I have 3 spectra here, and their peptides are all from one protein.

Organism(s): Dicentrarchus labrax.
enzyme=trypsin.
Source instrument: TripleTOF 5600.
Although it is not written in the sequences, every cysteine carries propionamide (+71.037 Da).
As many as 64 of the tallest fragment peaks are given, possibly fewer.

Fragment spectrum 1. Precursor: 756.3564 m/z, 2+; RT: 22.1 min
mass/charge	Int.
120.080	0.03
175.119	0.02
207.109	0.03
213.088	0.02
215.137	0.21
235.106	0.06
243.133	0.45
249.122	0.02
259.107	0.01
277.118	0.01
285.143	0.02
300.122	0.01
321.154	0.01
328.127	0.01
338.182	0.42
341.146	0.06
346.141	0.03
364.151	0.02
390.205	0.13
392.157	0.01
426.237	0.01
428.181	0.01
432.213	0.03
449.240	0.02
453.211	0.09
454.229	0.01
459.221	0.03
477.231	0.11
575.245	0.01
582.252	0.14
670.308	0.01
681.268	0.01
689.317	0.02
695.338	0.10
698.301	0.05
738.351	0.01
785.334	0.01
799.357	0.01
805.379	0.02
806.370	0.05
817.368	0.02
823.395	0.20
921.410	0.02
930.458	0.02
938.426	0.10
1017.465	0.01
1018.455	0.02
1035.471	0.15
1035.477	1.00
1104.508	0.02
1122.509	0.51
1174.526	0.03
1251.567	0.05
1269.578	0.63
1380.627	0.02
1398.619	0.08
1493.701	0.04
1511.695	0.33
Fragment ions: 175.119 is y1+ +R; 338.182 is y2+ +Y; 453.211 is y3+ +D; 582.252 is y4+ +E; 695.338 is y5+ +I; 823.395 is y6+ +Q; 938.426 is y7+ +D; 1035.477 is y8+ +P; 1122.509 is y9+ +S; 1269.578 is y10+ +F; 1398.619 is y11+ +E; 243.133 is b2+ +IE; 390.205 is b3+ +F; 477.231 is b4+ +S; 689.317 is b6+ +PD; 817.368 is b7+ +Q; 930.458 is b8+ +I; 1174.526 is b10+ +ED; 321.154 is y2-NH3+; 805.379 is y6-H2O+; 806.370 is y6-NH3+; 1017.465 is y8-H2O+; 1018.455 is y8-NH3+; 1104.508 is y9-H2O+; 1251.567 is y10-H2O+; 459.221 is b4-H2O+; 799.357 is b7-H2O+; 215.137 is a2+; 449.240 is a4+; 1511.695 is precursor+; 213.088 is int. PD; 235.106 is int. FS; 249.122 is int. EF-CO; 259.107 is int. EF-H2O; 277.118 is int. EF; 300.122 is int. SPD; 341.146 is int. PDQ; 346.141 is int. EFS-H2O; 364.151 is int. EFS; 428.181 is int. SPDQ; 454.229 is int. PDQI; 698.301 is int. PDQIED; 120.080 is imm(F)
Call: IEFSPDQIEDYR - 99%

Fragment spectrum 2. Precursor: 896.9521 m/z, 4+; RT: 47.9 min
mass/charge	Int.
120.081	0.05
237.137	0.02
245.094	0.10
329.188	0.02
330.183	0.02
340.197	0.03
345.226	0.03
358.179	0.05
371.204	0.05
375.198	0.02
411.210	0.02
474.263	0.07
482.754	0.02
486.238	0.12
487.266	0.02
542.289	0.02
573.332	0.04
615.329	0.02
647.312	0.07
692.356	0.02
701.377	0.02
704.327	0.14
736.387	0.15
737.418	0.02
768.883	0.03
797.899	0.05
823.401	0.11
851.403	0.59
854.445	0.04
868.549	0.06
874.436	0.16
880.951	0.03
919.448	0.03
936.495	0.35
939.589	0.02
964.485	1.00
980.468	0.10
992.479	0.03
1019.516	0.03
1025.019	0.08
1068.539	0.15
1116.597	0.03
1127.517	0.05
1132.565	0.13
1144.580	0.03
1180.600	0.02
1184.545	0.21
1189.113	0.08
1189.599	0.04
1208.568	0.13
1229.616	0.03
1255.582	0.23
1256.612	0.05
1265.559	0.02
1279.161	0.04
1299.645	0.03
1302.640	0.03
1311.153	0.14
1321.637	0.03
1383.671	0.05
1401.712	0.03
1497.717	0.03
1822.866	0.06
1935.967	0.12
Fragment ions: 345.226 is y3+ +GLR; 474.263 is y4+ +E; 573.332 is y5+ +V; 736.387 is y6+ +Y; 980.468 is y8+ +ED; 1127.517 is y9+ +F; 1184.545 is y10+ +G; 1255.582 is y11+ +A; 1383.671 is y12+ +K; 692.356 is y12++; 1497.717 is y13+ +N; 797.899 is y14++ +P; 1822.866 is y16+ +NN; 1935.967 is y17+ +I; 1025.019 is y18++ +I; 1068.539 is y19++ +S; 1132.565 is y20++ +Q; 1189.113 is y21++ +L; 1311.153 is y23++ +PM(+15.99); 874.436 is y23+++; 371.204 is b3+ +RVD; 647.312 is b5+ +FE; 704.327 is b6+ +G; 851.403 is b7+ +F; 964.485 is b8+ +L; 482.754 is b8++; 1208.568 is b10+ +PM(+15.99); 1321.637 is b11+ +L; 768.883 is b13++ +QS; 1229.616 is b22++; 1180.600 is y21-NH3++; 1302.640 is y23-NH3++; 1144.580 is b10-CH4SO+; 823.401 is a7+; 936.495 is a8+; 880.951 is precursor-CH4SO++++; 245.094 is int. PM(+15.99); 340.197 is int. PNK; 358.179 is int. LPM(+15.99); 486.238 is int. PM(+15.99)LQ; 120.081 is imm(F)
Call: RVDFEGFLPM(+15.99)LQSIINNPNKAGFEDYVEGLR - 99%

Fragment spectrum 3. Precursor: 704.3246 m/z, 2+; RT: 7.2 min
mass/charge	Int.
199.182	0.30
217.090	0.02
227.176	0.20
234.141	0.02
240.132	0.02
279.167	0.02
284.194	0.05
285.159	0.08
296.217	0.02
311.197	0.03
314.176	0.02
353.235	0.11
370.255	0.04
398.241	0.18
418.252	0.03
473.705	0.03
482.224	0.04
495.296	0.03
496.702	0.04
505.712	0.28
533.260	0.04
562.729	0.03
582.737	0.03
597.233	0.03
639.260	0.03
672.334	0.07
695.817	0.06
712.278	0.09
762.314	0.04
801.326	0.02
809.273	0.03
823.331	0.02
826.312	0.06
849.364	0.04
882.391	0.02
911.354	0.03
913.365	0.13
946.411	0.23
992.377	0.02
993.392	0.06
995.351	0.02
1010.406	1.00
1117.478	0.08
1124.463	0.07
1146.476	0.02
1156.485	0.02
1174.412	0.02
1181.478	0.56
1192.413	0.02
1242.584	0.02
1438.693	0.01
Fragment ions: 234.141 is y2+ +SK; 482.224 is y4+ +M(+15.99)T; 712.278 is y6+ +DD; 826.312 is y7+ +N; 913.365 is y8+ +S; 1010.406 is y9+ +P; 505.712 is y9++; 1124.463 is y10+ +N; 562.729 is y10++; 1181.478 is y11+ +G; 227.176 is b2+ +LL; 284.194 is b3+ +G; 398.241 is b4+ +N; 495.296 is b5+ +P; 533.260 is y5-CH4SO+; 849.364 is y8-CH4SO+; 946.411 is y9-CH4SO+; 993.392 is y9-NH3+; 496.702 is y9-H2O++; 1117.478 is y11-CH4SO+; 582.737 is y11-NH3++; 639.260 is y12-NH3++; 1156.485 is b11-H2O+; 199.182 is a2+; 695.817 is precursor-NH3++
Call: LLGNPSNDDM(+15.99)TSK - 99%

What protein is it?
Myosin, light chain 1, alkali; skeletal, fast (myl1, A0A8C4DMM2).

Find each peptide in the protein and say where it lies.
IEFSPDQIEDYR (43-54), LLGNPSNDDMTSK (92-104), RVDFEGFLPMLQSIINNPNKAGFEDYVEGLR (105-135).

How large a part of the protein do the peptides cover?
Together they cover 56 out of 192 residues (29%).